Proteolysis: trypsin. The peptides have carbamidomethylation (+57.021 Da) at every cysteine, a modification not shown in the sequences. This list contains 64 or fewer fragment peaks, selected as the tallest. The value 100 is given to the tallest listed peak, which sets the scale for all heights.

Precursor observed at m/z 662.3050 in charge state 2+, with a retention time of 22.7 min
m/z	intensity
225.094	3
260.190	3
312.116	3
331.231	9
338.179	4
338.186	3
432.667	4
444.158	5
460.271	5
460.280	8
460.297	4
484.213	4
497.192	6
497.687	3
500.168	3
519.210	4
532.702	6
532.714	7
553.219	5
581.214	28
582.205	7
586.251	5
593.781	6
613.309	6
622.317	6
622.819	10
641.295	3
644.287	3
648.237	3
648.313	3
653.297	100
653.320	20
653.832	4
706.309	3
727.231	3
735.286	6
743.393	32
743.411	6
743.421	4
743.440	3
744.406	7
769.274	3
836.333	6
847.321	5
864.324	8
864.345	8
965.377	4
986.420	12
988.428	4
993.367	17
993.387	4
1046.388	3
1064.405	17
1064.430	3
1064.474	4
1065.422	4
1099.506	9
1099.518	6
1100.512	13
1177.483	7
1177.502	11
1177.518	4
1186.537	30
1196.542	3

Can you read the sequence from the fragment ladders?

Precursor (2+) at m/z 662.3050: neutral mass 1322.595 Da.

y series (read from the C-terminus; start 19.018, water plus a proton):
y 331.231: +312.213 = maybe R + R
y 460.280: +129.049 = E
y 743.393: +283.113 = a mass that would fit P + W
y 986.420: +243.027 = Y(+79.97)
y 1099.506: +113.086 = L/I
y 1186.537: +87.031 = S
MH+ exceeds the last y ion by 137.07, corresponding to H

b series, N-terminal residue first, counted from a proton (1.007):
b 338.179: +337.172 = an unresolved gap
b 581.214: +243.035 = Y(+79.97)
b 735.286: +154.072 = a mass that would fit G + P
b 864.324: +129.038 = E
b 993.367: +129.043 = E
b 1064.405: +71.038 = A
b 1177.483: +113.078 = L/I
Taking water and the last b ion from MH+ leaves 128.11 = K

The steps fix HSLY[+79.9663](154.072 Da)EEALK, where a mass stands for residues that they leave open. Any L could be I.

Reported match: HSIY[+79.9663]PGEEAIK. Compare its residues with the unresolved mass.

154.072 = PG (calculated 154.074)
Total: 1322.591 Da calculated, 1322.595 Da from the precursor.

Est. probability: 99%
Ion assignments: 331.231 [y3] | 460.280 [y4] | 743.393 [y7] | 986.420 [y8] | 1099.506 [y9] | 1186.537 [y10] | 593.781 [y10 2+] | 338.179 [b3] | 581.214 [b4] | 735.286 [b6] | 864.324 [b7] | 432.667 [b7 2+] | 993.367 [b8] | 497.192 [b8 2+] | 1064.405 [b9] | 532.714 [b9 2+] | 1177.483 [b10] | 1046.388 [b9-H2O] | 553.219 [a4] | 836.333 [a7] | 965.377 [a8] | 613.309 [prec-H3PO4 2+] | 653.297 [prec-H2O 2+]